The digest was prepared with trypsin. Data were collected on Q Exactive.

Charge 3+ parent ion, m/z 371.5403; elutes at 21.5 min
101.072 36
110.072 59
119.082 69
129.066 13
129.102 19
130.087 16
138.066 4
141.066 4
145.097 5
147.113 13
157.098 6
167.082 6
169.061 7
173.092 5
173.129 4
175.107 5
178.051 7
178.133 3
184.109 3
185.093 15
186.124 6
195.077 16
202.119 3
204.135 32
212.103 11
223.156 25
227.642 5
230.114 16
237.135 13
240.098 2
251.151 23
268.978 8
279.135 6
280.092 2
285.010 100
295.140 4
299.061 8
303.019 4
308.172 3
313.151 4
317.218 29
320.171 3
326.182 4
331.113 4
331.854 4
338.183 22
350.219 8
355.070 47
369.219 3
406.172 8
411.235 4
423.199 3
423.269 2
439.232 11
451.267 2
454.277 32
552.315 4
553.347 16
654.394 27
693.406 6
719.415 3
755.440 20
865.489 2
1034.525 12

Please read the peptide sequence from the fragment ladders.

The precursor has m/z 371.5403 and charge 3+, which gives a neutral mass of 1111.599 Da.

Here is the y series, read from the C-terminus and starting from water plus a proton (19.018):
y1 147.113: +128.095 = K
y2 204.135: +57.022 = G
y3 317.218: +113.083 = L/I
y4 454.277: +137.059 = H
y5 553.347: +99.070 = V
y6 654.394: +101.047 = T
y7 755.440: +101.046 = T
Final y -> MH+: 357.17 = an open gap

Combined: <357.17>TTVHLGK. These steps give only the mass of each gap. L is written for L/I.

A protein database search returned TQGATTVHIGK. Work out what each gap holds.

TQGA accounts for the 357.17 gap (calc. 357.165).
Peptide mass: 1111.599 Da (calculated).

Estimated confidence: 99%
Interpreted peaks:
- imm. Q, 101.072
- imm. H, 110.072
- y1-H2O, 129.102
- y1-NH3, 130.087
- y1, 147.113
- y2-H2O, 186.124
- a2, 202.119
- y2, 204.135
- b2-H2O, 212.103
- y4++, 227.642
- b2, 230.114
- int. HIG, 308.172
- y3, 317.218
- int. TVH-H2O, 320.171
- int. TVH, 338.183
- int. VHI, 350.219
- y7-H2O++, 369.219
- int. TTVH, 439.232
- int. TVHI, 451.267
- y4, 454.277
- y5, 553.347
- y6, 654.394
- y7, 755.440
- y9-H2O, 865.489